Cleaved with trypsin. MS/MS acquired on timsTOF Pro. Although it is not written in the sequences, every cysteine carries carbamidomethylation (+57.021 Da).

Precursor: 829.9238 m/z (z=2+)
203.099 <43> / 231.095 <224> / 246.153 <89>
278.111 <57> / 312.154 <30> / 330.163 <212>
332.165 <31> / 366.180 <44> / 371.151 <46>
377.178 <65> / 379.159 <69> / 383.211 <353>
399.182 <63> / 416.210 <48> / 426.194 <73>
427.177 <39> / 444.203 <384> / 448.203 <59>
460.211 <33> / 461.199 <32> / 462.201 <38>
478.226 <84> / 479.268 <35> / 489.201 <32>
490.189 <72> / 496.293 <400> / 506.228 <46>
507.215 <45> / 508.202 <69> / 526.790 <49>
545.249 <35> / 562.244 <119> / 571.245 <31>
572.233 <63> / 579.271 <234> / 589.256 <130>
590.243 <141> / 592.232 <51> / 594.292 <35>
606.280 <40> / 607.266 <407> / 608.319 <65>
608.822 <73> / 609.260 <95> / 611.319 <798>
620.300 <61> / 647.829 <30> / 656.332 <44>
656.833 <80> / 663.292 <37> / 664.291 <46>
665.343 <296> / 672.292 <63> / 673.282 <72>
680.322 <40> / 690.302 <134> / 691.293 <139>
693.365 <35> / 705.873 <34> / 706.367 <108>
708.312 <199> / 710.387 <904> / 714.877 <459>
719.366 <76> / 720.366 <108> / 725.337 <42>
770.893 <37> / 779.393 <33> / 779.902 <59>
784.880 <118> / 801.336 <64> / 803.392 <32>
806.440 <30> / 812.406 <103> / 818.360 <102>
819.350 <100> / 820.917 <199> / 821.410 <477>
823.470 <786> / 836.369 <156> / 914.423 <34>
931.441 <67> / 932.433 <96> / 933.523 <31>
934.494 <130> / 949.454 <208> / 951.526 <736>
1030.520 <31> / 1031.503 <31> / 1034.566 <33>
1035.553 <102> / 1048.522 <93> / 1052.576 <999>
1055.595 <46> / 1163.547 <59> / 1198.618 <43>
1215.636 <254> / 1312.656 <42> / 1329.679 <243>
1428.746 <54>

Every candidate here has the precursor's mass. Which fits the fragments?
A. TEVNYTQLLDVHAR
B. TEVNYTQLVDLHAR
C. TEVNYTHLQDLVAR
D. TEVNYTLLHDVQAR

Select B (TEVNYTQLVDLHAR). Compare the matched b and y ions: 21 for A, 25 for B, 16 for C and 18 for D.

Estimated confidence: 99%
Matched peaks:
  246.153 y2
  383.211 y3
  496.293 y4
  611.319 y5
  710.387 y6
  823.470 y7
  951.526 y8
  1052.576 y9
  526.790 y9^2
  1215.636 y10
  608.319 y10^2
  1329.679 y11
  665.343 y11^2
  1428.746 y12
  714.877 y12^2
  779.393 y13^2
  231.095 b2
  330.163 b3
  444.203 b4
  607.266 b5
  708.312 b6
  836.369 b7
  949.454 b8
  1048.522 b9
  1163.547 b10
  366.180 y3-17
  479.268 y4-17
  594.292 y5-17
  693.365 y6-17
  806.440 y7-17
  933.523 y8-18
  934.494 y8-17
  1034.566 y9-18
  1035.553 y9-17
  1198.618 y10-17
  1312.656 y11-17
  656.332 y11-18^2
  656.833 y11-17^2
  705.873 y12-18^2
  706.367 y12-17^2
  312.154 b3-18
  426.194 b4-18
  427.177 b4-17
  589.256 b5-18
  590.243 b5-17
  690.302 b6-18
  691.293 b6-17
  818.360 b7-18
  819.350 b7-17
  931.441 b8-18
  932.433 b8-17
  1031.503 b9-17
  203.099 a2
  416.210 a4
  579.271 a5
  680.322 a6
  820.917 prec-18^2
  821.410 prec-17^2
  278.111 internal-NY
  377.178 internal-VNY
  379.159 internal-NYT
  478.226 internal-VNYT
  507.215 internal-NYTQ
  608.822 y10^2 iso1